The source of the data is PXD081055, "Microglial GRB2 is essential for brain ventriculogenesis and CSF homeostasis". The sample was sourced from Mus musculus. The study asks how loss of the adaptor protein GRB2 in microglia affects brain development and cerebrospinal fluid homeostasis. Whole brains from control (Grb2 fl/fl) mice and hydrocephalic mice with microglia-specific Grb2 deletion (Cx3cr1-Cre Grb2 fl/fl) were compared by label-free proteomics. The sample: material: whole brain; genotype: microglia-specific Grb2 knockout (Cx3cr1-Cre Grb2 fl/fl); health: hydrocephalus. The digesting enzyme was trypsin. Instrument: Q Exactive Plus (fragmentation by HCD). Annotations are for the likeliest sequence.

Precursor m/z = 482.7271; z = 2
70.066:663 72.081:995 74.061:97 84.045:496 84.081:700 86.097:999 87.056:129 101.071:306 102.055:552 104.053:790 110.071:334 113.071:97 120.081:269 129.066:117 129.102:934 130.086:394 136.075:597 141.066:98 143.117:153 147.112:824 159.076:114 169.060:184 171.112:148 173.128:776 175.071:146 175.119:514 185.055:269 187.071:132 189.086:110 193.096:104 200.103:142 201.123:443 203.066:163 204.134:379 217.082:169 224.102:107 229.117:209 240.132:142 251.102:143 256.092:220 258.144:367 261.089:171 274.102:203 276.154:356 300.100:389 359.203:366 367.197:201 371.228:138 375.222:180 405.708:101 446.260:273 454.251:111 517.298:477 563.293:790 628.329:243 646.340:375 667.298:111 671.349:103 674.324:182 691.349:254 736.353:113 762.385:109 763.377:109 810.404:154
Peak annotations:
mz,ion
175.12,y1
359.20,y3
563.29,y5
691.35,y6
762.39,y7
203.07,b2
274.10,b3
674.32,y6-NH3
185.06,b2-H2O
256.09,b3-H2O
175.07,a2
70.07,imm P
84.05,imm Q-NH3
101.07,imm Q
120.08,imm F
Top candidate: DSAQGFPSR [0.90]
Theoretical neutral mass: 963.4410 Da
Matched intensity: 25%
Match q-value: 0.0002
Protein: Protein piccolo (Pclo, Q9QYX7)
Location: 1417-1425
Species: Mus musculus
Neutral mass: 963.440 Da
Apparently also in the isolation window: EGMEAAVEK (2+), giving y1 147.11, b2 187.07, y2 276.15, y3 375.22, y4 446.26, y5 517.30, y6 646.34